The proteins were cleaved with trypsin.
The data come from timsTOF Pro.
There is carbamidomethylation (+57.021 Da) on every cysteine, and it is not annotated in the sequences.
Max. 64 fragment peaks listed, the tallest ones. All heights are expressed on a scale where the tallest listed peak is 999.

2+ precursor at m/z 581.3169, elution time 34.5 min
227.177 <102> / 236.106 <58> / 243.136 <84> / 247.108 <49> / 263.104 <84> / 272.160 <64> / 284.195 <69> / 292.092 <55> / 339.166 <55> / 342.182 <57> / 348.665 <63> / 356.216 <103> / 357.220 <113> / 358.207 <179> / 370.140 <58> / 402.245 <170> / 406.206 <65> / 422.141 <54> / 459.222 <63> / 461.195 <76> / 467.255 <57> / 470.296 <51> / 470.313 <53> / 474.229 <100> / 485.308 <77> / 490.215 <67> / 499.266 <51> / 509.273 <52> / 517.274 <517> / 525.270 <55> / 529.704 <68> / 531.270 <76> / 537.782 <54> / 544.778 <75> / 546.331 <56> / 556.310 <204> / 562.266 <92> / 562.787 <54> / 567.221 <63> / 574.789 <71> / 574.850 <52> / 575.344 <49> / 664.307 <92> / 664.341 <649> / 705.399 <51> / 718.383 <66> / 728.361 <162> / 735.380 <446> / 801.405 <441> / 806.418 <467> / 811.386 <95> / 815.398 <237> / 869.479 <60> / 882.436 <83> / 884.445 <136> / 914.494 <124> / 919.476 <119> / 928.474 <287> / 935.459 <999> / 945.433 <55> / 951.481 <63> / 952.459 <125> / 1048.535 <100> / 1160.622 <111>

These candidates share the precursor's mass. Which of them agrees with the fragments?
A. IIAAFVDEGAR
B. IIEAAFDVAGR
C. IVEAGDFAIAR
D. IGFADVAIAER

B, sequence IIEAAFDVAGR. Per candidate, the matched b and y ions number 3 for A, 9 for B, 1 for C and 1 for D.

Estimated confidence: high, 99%
Peak annotations: 227.18 b2+; 243.14 int(IE); 263.10 int(FD); 356.22 b3+; 402.25 y4+; 459.22 y9-H2O++; 499.27 y5-H2O+; 517.27 y5+; 664.34 y6+; 735.38 y7+; 806.42 y8+; 935.46 y9+; 1048.54 y10+